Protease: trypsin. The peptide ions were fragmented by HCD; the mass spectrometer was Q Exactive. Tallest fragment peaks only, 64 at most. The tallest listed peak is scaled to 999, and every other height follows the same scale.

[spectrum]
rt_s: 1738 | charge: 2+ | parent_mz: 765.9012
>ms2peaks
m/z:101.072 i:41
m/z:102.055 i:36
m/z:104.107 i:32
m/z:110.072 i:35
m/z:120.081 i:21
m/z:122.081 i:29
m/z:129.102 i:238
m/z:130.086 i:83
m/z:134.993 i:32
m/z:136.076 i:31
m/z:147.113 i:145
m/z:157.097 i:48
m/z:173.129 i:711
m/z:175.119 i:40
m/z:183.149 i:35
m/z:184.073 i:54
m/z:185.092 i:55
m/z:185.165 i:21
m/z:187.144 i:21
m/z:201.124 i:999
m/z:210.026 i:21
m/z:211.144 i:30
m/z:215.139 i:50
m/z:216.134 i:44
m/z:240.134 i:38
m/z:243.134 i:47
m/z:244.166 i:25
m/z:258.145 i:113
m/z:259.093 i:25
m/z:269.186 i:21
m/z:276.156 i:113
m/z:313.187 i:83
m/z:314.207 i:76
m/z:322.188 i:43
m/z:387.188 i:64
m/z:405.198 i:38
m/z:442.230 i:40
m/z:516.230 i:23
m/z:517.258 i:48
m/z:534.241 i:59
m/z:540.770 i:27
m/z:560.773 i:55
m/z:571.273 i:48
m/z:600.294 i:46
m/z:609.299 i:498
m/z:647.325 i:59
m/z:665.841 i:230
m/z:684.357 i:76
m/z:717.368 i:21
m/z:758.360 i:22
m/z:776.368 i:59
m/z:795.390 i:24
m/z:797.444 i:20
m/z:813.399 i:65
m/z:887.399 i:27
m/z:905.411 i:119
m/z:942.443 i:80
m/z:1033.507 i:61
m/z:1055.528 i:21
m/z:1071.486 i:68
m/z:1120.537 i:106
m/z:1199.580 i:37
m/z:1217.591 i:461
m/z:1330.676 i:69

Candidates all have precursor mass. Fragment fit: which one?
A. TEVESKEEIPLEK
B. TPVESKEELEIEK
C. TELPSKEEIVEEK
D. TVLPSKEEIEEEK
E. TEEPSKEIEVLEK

D, i.e. TVLPSKEEIEEEK.

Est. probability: 0.99
Explained peaks: 102.055 = E immonium; 129.102 = y(1)-H2O; 130.086 = y(1)-NH3; 147.113 = y(1); 157.097 = internal PS-CO; 173.129 = a(2); 183.149 = internal LP-CO; 185.092 = internal PS; 201.124 = b(2); 211.144 = internal LP; 215.139 = internal EI-CO; 216.134 = internal SK; 243.134 = internal EI; 258.145 = y(2)-H2O; 259.093 = internal EE; 276.156 = y(2); 313.187 = internal PSK; 314.207 = b(3); 387.188 = y(3)-H2O; 405.198 = y(3); 442.230 = internal PSKE; 516.230 = y(4)-H2O; 517.258 = y(8)²⁺; 534.241 = y(4); 560.773 = y(9)²⁺; 571.273 = internal PSKEE; 600.294 = y(10)-H2O²⁺; 609.299 = y(10)²⁺; 647.325 = y(5); 665.841 = y(11)²⁺; 684.357 = internal PSKEEI; 758.360 = y(6)-H2O; 776.368 = y(6); 887.399 = y(7)-H2O; 905.411 = y(7); 1033.507 = y(8); 1120.537 = y(9); 1199.580 = y(10)-H2O; 1217.591 = y(10); 1330.676 = y(11)